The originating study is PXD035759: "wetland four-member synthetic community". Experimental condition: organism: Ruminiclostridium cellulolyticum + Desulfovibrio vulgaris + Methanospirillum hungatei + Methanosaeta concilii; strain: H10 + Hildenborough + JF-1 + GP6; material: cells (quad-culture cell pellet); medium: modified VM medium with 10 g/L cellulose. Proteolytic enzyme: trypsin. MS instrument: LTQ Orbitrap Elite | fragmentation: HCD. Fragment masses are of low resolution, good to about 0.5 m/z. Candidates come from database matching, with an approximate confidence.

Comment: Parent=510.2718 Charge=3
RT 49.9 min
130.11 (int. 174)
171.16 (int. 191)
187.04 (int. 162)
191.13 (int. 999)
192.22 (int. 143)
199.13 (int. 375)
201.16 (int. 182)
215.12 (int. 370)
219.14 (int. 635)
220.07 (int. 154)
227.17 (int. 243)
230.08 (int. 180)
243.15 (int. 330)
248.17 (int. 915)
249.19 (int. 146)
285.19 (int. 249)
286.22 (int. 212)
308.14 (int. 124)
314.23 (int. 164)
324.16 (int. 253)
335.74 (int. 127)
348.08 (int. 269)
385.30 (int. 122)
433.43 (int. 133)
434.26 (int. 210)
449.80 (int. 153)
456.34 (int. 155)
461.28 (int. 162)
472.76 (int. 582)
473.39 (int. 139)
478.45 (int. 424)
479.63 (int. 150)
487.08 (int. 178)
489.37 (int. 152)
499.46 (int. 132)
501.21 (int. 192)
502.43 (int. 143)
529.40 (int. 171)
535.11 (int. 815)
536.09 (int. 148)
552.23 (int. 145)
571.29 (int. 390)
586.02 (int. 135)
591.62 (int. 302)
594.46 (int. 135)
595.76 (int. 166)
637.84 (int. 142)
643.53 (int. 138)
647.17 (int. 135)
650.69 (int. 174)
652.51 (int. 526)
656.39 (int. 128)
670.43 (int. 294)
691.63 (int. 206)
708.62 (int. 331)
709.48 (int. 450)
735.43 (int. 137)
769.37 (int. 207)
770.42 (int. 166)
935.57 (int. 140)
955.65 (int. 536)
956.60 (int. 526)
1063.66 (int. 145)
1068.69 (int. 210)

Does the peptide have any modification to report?
No modifications to list.

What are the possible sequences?
FAELLGEVVHADTK - high, 99%

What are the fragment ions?
130.11 -> y1-NH3, 191.13 -> a2, 201.16 -> b2-H2O, 219.14 -> b2, 230.08 -> y2-H2O, 248.17 -> y2, 335.74 -> y6++, 348.08 -> b3, 385.30 -> y7++, 434.26 -> y4, 449.80 -> y8++, 461.28 -> b4, 478.45 -> y9++, 535.11 -> y10++, 571.29 -> y5, 591.62 -> y11++, 670.43 -> y6, 691.63 -> y13++, 769.37 -> y7, 955.65 -> y9, 1068.69 -> y10

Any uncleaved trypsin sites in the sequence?
No missed sites.

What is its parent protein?
Rubrerythrin (Ccel_0902, B8I8P1, Ruminiclostridium cellulolyticum), residues 109 to 122.